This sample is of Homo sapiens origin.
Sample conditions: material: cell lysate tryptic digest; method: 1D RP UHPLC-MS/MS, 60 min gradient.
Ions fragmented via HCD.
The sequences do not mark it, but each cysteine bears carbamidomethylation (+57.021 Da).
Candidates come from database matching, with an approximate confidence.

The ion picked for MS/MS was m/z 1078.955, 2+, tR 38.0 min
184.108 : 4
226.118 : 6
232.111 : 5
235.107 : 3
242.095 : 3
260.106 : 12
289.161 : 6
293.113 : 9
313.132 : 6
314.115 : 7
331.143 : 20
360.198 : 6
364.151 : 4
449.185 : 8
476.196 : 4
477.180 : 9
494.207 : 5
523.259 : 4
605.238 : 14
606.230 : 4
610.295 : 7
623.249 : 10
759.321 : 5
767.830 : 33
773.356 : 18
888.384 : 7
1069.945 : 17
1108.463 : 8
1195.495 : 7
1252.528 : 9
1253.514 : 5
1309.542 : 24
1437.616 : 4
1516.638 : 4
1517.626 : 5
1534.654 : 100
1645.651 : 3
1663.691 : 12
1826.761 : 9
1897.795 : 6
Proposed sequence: QMAYEPQGGSGYDYSYAGGR (99%)
Molecular formula: C93H129N25O33S
Calculated mass: 2155.8905 Da
Share of listed intensity explained: 93%
Cleavages seen: 14 of 19
Protein: Heterogeneous nuclear ribonucleoprotein K (HNRNPK, P61978)
Species: Homo sapiens
Neutral mass: 2155.895 Da
Ion assignments: y15 = 1534.65, y15^2 = 767.83, y13 = 1309.54, b3 = 331.14, y7 = 773.36, p-H2O^2 = 1069.95, b5-H2O = 605.24, y16 = 1663.69, b2 = 260.11, b5 = 623.25, YE internal = 293.11, y12 = 1252.53, y17 = 1826.76, b4-NH3 = 477.18, y10 = 1108.46, y6 = 610.30, y8 = 888.38, y11 = 1195.50, b3-NH3 = 314.12, y3 = 289.16, y18 = 1897.80, y4 = 360.20, b3-H2O = 313.13, PQ internal = 226.12, y15-NH3^2 = 759.32, b4 = 494.21, a2 = 232.11, y15-NH3 = 1517.63, b4-H2O = 476.20, AYE internal = 364.15, y5 = 523.26, y15-H2O = 1516.64, AY internal = 235.11, b2-H2O = 242.10